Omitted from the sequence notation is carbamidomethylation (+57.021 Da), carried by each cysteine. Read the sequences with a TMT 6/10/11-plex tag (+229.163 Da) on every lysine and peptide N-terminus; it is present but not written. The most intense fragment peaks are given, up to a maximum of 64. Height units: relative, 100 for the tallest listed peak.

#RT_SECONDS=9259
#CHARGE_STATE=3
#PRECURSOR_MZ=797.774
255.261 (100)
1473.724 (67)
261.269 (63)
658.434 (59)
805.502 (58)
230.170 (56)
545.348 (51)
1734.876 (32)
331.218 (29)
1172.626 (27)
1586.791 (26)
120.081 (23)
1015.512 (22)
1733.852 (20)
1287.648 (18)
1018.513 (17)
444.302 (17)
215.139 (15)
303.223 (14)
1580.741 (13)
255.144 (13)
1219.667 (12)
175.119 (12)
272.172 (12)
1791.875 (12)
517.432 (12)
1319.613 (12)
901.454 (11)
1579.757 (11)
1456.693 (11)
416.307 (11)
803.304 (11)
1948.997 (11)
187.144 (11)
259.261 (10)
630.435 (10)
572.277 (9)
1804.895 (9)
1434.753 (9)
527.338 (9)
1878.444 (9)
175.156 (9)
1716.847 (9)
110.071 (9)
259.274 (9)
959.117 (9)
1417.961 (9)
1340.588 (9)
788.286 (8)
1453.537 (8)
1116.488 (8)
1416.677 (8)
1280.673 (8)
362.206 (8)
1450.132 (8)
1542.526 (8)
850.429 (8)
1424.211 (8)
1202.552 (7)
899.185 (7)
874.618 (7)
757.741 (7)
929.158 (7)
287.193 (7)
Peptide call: TITIFIGEDGWKGENPR
Confidence: 0.99
Elemental formula: C103[13C]8H173N25[15N]2O31; Bonds covered: 11 of 16; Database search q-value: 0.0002; Protein match: Uncharacterized protein (MGAL_10B069791, A0A8B6BP72); Precursor neutral mass: 2390.300 Da; Order not shown by the fragments: G7-E8, G10-K12, G13-N15
Identified fragments: imm(F) 120.081 | y1 175.119 | IT-CO internal 187.144 | IT internal 215.139 | cleaved tag 230.170 | y2-NH3 255.144 | y2 272.172 | a1 303.223 | b1 331.218 | TIF internal 362.206 | a2 416.307 | b2 444.302 | b3-H2O 527.338 | b3 545.348 | y5 572.277 | a4 630.435 | b4 658.434 | b5 805.502 | y8 1172.626 | b9 1219.667 | y9 1287.648 | y11-NH3 1456.693 | y11 1473.724 | y12 1586.791 | y13-NH3 1716.847 | y13 1733.852

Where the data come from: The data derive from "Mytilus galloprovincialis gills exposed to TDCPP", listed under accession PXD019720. Species of origin: Mytilus galloprovincialis. Sample details: run type: fraction series; material: gills; mixed conditions: control, solvent control (acetone) and TDCPP 10 µg/L at 7 and 28 days; extract: high pH reversed-phase peptide fraction; fraction: fraction 6. Digested with trypsin. Instrument | LTQ Orbitrap Elite.